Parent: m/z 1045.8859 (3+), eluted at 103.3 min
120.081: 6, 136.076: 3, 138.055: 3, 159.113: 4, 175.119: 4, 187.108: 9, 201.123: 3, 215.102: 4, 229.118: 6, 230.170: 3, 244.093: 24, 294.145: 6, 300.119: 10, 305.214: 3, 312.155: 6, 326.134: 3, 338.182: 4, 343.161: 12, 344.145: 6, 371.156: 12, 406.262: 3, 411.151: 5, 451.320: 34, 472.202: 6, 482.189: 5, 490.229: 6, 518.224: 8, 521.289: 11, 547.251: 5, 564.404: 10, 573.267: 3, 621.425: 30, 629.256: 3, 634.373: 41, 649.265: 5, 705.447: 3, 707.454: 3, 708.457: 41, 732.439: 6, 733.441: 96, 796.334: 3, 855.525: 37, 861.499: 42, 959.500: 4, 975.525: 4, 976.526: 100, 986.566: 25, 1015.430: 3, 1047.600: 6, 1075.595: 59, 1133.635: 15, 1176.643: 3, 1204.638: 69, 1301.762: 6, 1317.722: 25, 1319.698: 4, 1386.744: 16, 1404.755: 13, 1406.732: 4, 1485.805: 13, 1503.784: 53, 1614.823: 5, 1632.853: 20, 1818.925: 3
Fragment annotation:
451.320 y1 +K[TMTpro]
564.404 y2 +L
621.425 y3 +G
708.457 y4 +S
855.525 y5 +F
986.566 y6 +M
1133.635 y7 +F
1319.698 y9 +DA
1406.732 y10 +S
1503.784 y11 +P
1818.925 y14 +SVE
406.262 b1 +[TMTpro]-T
521.289 b2 +D
634.373 b3 +L
733.441 b4 +V
861.499 b5 +Q
976.526 b6 +D
1075.595 b7 +V
1204.638 b8 +E
1317.722 b9 +I
1404.755 b10 +S
1632.853 b12 +VE
959.500 b6-17
1386.744 b10-18
1485.805 b11-18
705.447 a4
1047.600 a7
1176.643 a8
159.113 int(SV-28)
187.108 int(SV)
201.123 int(IS)
215.102 int(DV)
229.118 int(DL)
244.093 int(QD)
300.119 int(PSD)
326.134 int(DVE-18)
343.161 int(VQD)
344.145 int(DVE)
371.156 int(PSDA)
472.202 int(QDVE)
518.224 int(PSDAF)
649.265 int(PSDAFM)
120.081 immonium F
305.214 tag ion
Sequence: [TMTpro]-TDLVQDVEISVEPSDAFMFSGLK[TMTpro] [secure, 99%]
Molecular formula: C128[13C]14H225N27[15N]4O45S
Precursor error: +0.5 ppm
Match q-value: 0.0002
From protein: Trafficking protein particle complex subunit 11 (Trappc11, D3ZHI8)
Position in protein: 1040-1062
Observed mass: 3134.636 Da

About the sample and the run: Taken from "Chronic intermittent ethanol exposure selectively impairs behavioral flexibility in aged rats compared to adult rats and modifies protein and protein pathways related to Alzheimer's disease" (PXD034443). This one is from Rattus norvegicus. Experimental condition: material: hippocampus; time: young adult (8 weeks old at start); tmt mix: ethanol gavage and water gavage rats; fraction: 24. Digestion of the proteins employed trypsin. The instrument was Q Exactive HF.